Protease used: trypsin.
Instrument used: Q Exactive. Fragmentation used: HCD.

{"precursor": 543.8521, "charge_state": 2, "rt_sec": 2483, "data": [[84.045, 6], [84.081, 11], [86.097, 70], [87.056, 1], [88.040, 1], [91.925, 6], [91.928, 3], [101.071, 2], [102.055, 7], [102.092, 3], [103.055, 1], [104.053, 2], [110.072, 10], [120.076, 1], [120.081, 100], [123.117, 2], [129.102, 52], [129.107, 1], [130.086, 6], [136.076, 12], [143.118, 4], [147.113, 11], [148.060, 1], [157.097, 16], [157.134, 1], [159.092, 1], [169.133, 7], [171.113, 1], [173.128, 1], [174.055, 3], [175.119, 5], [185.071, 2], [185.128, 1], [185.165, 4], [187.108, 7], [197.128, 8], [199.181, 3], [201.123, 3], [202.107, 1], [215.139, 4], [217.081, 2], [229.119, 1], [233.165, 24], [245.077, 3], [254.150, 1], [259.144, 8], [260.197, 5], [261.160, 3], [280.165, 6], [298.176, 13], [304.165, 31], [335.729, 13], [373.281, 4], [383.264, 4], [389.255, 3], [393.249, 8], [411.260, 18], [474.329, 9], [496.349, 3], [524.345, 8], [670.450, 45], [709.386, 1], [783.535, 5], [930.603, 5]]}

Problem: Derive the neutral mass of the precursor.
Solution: 1085.690 Da; that is (m/z − 1.00728) times 2.

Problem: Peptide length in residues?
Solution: Peptide length = 10 residues.

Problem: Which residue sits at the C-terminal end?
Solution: Lysine, written K.

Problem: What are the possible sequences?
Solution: {"GVFIPVTLIK": "99%"}

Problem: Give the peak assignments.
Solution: 84.081: imm K-NH3 | 86.097: imm L/I | 120.081: imm F | 129.102: a2 | 130.086: y1-NH3 | 147.113: y1 | 157.097: b2 | 169.133: int PV-CO | 173.128: int VT-CO | 197.128: int PV | 201.123: int VT | 215.139: int TL | 233.165: int FI-CO | 260.197: y2 | 261.160: int FI | 280.165: int PVT-H2O | 298.176: int PVT | 304.165: b3 | 335.729: y6 2+ | 373.281: y3 | 383.264: y7-H2O 2+ | 411.260: int IPVT | 474.329: y4 | 524.345: int PVTLI | 670.450: y6 | 783.535: y7 | 930.603: y8

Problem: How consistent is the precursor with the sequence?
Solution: The m/z calculates to 543.8497, so the error is +4.4 ppm.